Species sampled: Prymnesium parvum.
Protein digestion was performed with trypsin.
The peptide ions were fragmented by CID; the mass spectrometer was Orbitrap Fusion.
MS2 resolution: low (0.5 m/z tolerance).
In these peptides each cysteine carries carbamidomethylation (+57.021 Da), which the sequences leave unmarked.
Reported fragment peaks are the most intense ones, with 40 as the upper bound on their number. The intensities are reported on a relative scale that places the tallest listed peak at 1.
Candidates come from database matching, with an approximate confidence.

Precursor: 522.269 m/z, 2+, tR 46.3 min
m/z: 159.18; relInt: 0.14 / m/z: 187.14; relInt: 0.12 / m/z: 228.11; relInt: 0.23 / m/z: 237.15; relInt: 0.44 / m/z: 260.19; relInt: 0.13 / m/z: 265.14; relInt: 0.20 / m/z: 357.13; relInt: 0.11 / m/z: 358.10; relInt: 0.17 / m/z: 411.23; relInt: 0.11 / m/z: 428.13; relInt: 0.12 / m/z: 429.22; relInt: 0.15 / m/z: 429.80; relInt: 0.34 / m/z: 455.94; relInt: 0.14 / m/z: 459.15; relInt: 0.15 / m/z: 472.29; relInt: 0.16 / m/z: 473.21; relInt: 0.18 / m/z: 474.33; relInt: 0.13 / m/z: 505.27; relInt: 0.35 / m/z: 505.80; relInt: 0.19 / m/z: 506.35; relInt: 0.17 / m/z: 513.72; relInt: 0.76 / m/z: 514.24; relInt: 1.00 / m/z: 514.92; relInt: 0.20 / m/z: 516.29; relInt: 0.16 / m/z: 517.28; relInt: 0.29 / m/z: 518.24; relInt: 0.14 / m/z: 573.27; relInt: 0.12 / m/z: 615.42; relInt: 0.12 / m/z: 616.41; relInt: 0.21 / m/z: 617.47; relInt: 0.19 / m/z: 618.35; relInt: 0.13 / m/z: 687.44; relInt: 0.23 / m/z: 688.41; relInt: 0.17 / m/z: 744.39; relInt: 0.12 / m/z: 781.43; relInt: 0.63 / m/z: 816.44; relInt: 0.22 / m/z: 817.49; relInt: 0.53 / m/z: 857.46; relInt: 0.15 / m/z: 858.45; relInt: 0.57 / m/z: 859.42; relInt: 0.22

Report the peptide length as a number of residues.
Peptide length = 10 residues.

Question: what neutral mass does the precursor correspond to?
Neutral mass: 1042.523 Da; formula: (m/z − 1.00728) × 2.

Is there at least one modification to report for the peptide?
No modifications to list.

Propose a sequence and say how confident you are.
SVNGDVPDIK (98%)

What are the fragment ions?
- p-NH3^2, 514.24
- p-H2O^2, 513.72
- b5, 473.21
- b4, 358.10
- y4, 472.29
- y8, 857.46
- y8^2, 429.22
- a2, 159.18
- y2, 260.19
- b2, 187.14
- y3-H2O, 357.13

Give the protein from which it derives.
Sodium-dependent phosphate transport protein 2B (AB1Y20_004812, A0AB34IXH7), residues 332 to 341.

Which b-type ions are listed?
b2, b4 and b5.